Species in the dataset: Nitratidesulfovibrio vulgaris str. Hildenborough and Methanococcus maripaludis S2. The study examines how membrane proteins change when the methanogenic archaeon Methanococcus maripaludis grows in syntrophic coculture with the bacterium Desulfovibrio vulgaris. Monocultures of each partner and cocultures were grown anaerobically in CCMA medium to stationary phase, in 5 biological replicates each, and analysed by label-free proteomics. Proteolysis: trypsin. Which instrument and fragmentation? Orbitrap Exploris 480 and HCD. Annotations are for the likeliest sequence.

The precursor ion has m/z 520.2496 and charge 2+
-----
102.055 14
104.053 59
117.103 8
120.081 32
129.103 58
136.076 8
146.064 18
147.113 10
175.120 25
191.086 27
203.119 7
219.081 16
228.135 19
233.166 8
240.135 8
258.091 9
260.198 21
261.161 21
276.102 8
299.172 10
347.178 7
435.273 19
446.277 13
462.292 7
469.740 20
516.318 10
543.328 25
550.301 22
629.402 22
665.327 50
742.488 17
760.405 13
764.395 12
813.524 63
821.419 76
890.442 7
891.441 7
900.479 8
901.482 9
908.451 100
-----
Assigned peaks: 175.120 [y1], 435.273 [y3], 550.301 [y4], 665.327 [y5], 764.395 [y6], 821.419 [y7], 908.451 [y8], 219.081 [b2], 276.102 [b3], 890.442 [y8-H2O], 258.091 [b3-H2O], 191.086 [a2], 233.166 [internal-FI-CO], 261.161 [internal-FI], 104.053 [M immonium], 120.081 [F immonium], 891.441 [y8-H2O isotope]
Best match: MSGVDDFIR
Match confidence: 99%
PTMs: none | Formula: C44H70N12O15S | Calculated mass: 1038.4804 Da | Matched intensity: 56% | Bonds covered: 7 of 8 | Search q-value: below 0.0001 | Source protein: Thioredoxin domain-containing protein (DVU_3076, Q726N0) | Taxon: Nitratidesulfovibrio vulgaris | Stretches of unproven order: F7-I8